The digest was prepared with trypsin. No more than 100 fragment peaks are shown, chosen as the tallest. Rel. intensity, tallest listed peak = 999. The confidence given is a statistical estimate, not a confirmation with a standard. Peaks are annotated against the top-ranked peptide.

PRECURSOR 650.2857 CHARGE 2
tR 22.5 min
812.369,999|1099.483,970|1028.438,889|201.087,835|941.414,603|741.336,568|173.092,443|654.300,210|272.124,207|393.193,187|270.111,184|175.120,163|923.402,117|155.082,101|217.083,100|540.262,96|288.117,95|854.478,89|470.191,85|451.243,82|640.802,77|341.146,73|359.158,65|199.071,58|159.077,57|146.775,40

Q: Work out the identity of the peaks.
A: y(1) +R = 175.12 | y(3) +SM = 393.19 | y(4) +F = 540.26 | y(5) +N = 654.30 | y(6) +S = 741.34 | y(7) +A = 812.37 | y(8) +E = 941.41 | y(9) +S = 1028.44 | y(10) +A = 1099.48 | b(2) +AE = 201.09 | b(3) +A = 272.12 | b(4) +S = 359.16 | y(8)-H2O = 923.40 | b(4)-H2O = 341.15 | b(5)-H2O = 470.19 | a(2) = 173.09 | int(AS) = 159.08 | int(SE-H2O) = 199.07 | int(SE) = 217.08 | int(EAS-H2O) = 270.11 | int(EAS) = 288.12

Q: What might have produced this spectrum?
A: AEASEASNFSMR - 99%